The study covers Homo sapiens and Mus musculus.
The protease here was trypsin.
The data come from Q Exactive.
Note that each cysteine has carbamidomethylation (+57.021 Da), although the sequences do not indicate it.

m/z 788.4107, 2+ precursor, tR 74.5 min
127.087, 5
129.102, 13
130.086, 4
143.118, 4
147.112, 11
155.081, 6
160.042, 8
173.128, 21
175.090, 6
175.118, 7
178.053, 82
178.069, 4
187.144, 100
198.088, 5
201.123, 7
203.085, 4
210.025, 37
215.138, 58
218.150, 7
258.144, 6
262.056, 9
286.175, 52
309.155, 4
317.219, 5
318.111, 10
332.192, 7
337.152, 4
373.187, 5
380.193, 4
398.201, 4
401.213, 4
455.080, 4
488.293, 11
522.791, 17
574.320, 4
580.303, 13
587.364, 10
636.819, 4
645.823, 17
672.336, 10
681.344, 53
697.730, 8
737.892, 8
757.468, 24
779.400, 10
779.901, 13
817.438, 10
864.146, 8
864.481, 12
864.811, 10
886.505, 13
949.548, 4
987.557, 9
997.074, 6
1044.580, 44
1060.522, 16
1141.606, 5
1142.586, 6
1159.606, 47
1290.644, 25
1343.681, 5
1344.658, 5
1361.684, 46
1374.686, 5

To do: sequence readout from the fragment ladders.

With m/z 788.4107 and charge 2+, the precursor has a neutral mass of 1574.807 Da.

From the C-terminus, the y series, with water plus one proton (19.018) as its origin:
y1 147.112: +128.094 = K
y3 332.192: +185.080 = a gap that could be A + N, or G + Q
y4 488.293: +156.101 = R
y5 587.364: +99.071 = V
y7 757.468: +170.104 = a gap that could be A + V, or G + L/I
y8 886.505: +129.037 = E
y9 987.557: +101.052 = T
y10 1044.580: +57.023 = G
y11 1159.606: +115.026 = D
y12 1290.644: +131.038 = M
y13 1361.684: +71.040 = A
How far from the last y ion to MH+? 214.13 = a gap that could be L/I + T

b series, reading in from the N-terminus, initial value a proton (1.007):
b2 215.138: +214.131 = a gap that could be L/I + T
b3 286.175: +71.037 = A

Combined: [gap 214.131]AMDGTE[gap 170.104]VR[gap 185.080]K. These steps give only the mass of each gap.

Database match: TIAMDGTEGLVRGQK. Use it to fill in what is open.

214.131 Da is TI, whose residues add up to 214.132.
170.104 Da is GL, whose residues add up to 170.106.
185.080 Da is GQ, whose residues add up to 185.080.
Total: 1574.809 Da calculated, 1574.807 Da from the precursor.

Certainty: secure, 99%
Peak identities:
a2: 187.144
b2: 215.138
y13 2+: 681.344
b3: 286.175
y11: 1159.606
y13: 1361.684
y10: 1044.580
y12: 1290.644
y7: 757.468
y12 2+: 645.823
y10 2+: 522.791
y8: 886.505
p-NH3 2+: 779.901
y11 2+: 580.303
y1-H2O: 129.102
y4: 488.293
y1: 147.112
int AMD: 318.111
p-H2O 2+: 779.400
y5: 587.364
y13-H2O 2+: 672.336
y9: 987.557
y14 2+: 737.892
y3: 332.192
y2-NH3: 258.144
y11-NH3: 1142.586
int AM-CO: 175.090
y13-H2O: 1343.681
y11-H2O: 1141.606
y13-NH3: 1344.658
y12-H2O 2+: 636.819
int AM: 203.085
y1-NH3: 130.086